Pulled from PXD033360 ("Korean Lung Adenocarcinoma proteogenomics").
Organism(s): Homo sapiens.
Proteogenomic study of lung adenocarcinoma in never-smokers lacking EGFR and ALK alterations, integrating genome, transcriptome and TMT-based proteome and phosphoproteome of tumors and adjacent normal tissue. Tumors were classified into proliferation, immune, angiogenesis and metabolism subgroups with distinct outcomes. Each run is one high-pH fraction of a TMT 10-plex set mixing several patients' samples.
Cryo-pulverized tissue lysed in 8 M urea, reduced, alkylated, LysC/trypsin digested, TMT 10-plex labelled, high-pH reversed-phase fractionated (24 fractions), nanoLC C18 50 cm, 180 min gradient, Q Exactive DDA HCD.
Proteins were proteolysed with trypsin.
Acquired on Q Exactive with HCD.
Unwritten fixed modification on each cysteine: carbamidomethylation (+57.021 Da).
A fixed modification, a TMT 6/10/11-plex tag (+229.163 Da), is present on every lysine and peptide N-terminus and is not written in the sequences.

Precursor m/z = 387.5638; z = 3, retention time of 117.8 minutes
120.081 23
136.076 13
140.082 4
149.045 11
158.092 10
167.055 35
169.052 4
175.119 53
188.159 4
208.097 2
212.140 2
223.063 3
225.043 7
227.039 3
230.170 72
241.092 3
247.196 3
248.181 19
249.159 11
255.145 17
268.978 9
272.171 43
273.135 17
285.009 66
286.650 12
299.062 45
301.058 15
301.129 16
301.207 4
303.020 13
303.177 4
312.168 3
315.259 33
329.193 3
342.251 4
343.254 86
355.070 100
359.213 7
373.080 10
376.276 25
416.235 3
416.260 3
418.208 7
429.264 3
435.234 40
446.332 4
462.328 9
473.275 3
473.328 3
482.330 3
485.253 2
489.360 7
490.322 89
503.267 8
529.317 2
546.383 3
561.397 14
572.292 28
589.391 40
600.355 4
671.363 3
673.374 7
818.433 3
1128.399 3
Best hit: IFVHYPR
Probability correct: 99%
Mods: only the fixed ones
Precursor error: -0.8 ppm
Bond coverage: 6 of 6
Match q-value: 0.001
Protein match: Evolutionarily conserved signaling intermediate in Toll pathway, mitochondrial (ECSIT, Q9BQ95)
Residues: 150-156
Peak assignments:
y1 175.119
y2 272.171
y3 435.234
y4 572.292
y4++ 286.650
y5 671.363
y6 818.433
b1 343.254
b2 490.322
b3 589.391
y1-NH3 158.092
y2-NH3 255.145
y3-NH3 418.208
a1 315.259
a2 462.328
a3 561.397
HY-CO internal 273.135
HY internal 301.129
Imm-F 120.081
Imm-Y 136.076
intact tag 230.170